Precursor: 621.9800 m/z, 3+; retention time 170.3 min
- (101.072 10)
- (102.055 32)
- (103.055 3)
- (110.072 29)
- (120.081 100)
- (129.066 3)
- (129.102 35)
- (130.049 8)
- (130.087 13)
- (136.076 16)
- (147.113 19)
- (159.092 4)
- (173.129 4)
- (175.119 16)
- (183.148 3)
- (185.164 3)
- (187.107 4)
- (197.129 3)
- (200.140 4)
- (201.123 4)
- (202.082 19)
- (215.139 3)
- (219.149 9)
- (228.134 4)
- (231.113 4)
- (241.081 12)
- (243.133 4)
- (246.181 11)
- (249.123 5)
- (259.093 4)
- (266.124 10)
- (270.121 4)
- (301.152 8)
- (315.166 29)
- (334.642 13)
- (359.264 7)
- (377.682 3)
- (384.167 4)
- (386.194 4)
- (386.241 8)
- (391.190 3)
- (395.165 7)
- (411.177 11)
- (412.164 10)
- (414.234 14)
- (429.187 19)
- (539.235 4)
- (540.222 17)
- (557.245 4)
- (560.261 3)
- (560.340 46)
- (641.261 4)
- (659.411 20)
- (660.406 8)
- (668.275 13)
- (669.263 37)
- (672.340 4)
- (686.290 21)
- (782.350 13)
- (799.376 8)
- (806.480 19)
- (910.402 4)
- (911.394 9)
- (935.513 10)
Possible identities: {"QYHQEIEEFVSNLVK with an M+1 precursor": 0.90}
Mods: none
Formula: C84H127N21O27
Calculated monoisotopic mass: 1861.9210 Da
Intensity explained: 86%
Bond coverage: 11 of 14
Order taken from the database: Q1-H3, S11-N12
Labelled peaks: y1 (147.113), y2 (246.181), y3 (359.264), y5 (560.340), y6 (659.411), y7 (806.480), y8 (935.513), b3 (429.187), b4 (557.245), b5 (686.290), b6 (799.376), y1-H2O (129.102), y1-NH3 (130.087), b3-H2O (411.177), b3-NH3 (412.164), b4-H2O (539.235), b4-NH3 (540.222), b4-H2O++ (270.121), b5-H2O (668.275), b5-NH3 (669.263), b5-H2O++ (334.642), b6-NH3 (782.350), b6-H2O++ (391.190), b7-H2O (910.402), b7-NH3 (911.394), a1 (101.072), VS internal (187.107), NL-CO internal (200.140), SN internal (202.082), EI-CO internal (215.139), NL internal (228.134), EE-H2O internal (241.081), EI internal (243.133), EE internal (259.093), HQ internal (266.124), VSN internal (301.152), SNL internal (315.166), HQE internal (395.165), VSNL internal (414.234), imm. E (102.055), imm. H (110.072), imm. F (120.081), imm. Y (136.076)

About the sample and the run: Sample species: Homo sapiens. Cells fractionated into secreted, cytoplasmic and nuclear fractions; nuclear proteins digested; data-dependent bottom-up LC-MS/MS on Q Exactive Orbitrap; MaxQuant label-free quantification. Conditions of this sample: material: primary fibroblasts; treatment: untreated control; extract: nuclear protein fraction; method: LC-MS/MS Q Exactive, data-dependent, label-free. Cleavage enzyme: trypsin. Fragmentation technique: HCD.